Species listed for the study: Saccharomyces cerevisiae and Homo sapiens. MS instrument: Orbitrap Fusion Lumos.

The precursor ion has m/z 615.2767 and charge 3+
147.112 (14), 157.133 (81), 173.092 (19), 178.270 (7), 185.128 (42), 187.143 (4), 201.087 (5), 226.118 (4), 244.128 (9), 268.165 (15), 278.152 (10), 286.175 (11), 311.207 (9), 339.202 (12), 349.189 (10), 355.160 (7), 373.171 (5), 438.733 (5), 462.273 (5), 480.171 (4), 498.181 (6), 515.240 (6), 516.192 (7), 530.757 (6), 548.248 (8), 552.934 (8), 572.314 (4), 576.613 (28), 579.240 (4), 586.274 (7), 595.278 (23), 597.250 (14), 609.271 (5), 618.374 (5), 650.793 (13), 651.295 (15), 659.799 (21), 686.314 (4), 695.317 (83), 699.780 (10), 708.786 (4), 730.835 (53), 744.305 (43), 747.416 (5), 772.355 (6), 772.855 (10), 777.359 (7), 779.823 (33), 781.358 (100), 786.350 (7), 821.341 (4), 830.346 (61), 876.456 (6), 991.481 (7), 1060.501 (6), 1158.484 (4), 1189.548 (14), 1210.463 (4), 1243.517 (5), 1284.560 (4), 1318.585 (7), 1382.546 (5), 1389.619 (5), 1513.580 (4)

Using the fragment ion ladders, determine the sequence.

The precursor ion at m/z 615.2767 carries charge 3+, so its neutral mass is 1842.808 Da.

y ions: C-terminus first, starting mass water plus a proton (19.018):
y1 147.112: +128.094 = K
y2 278.152: +131.040 = M
y3 349.189: +71.037 = A
y4 462.273: +113.084 = L/I
y5 618.374: +156.101 = R
y6 747.416: +129.042 = E
y7 876.456: +129.040 = E
y8 991.481: +115.025 = D
y9 1158.484: +167.003 = S(+79.97)
Step from the final y ion to the whole peptide (MH+): 685.33 = a gap, not read here

With a proton (1.007) as the starting point, the b ladder from the N-terminus reads:
b2 185.128: +184.121 = a gap that fits A + L/I (order open)
b3 286.175: +101.047 = T
b? 1382.546: +1096.371 = a gap, not read here

The complement of y 1158.484 lies 400.16 from b 286.175: a gap, not read here

From these steps alone: (184.121 Da)T(400.16 Da)S(ph)DEERLAMK. Mass does not tell L from I, so L stands for either.

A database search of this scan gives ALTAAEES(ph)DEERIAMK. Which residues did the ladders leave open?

The gap of 184.121 is AL, calculated 184.121.
The gap of 400.16 is AAEE, calculated 400.159.
Calculated mass 1842.807 Da; observed 1842.808 Da.

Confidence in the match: 99%
Fragment matches: y1 147.11; a2 157.13; int. TA 173.09; b2 185.13; int. AE 201.09; int. TAA-H2O 226.12; int. TAA 244.13; b3-H2O 268.17; y2 278.15; b3 286.18; b4-H2O 339.20; y3 349.19; int. TAAE 373.17; y7^2 438.73; y4 462.27; y9-H3PO4^2 530.76; y10-H3PO4^2 595.28; prec-H2O^3 609.27; y5 618.37; y11-H3PO4^2 659.80; y12-H3PO4^2 695.32; y11-H2O^2 699.78; y11^2 708.79; y13-H3PO4^2 730.84; y12^2 744.31; y6 747.42; y13^2 779.82; y14-H3PO4^2 781.36; y14-H2O^2 821.34; y14^2 830.35; y7 876.46; y8 991.48; y9-H3PO4 1060.50; y9 1158.48; y10-H3PO4 1189.55; b12-H3PO4 1284.56; y11-H3PO4 1318.59; b12 1382.55; y12-H3PO4 1389.62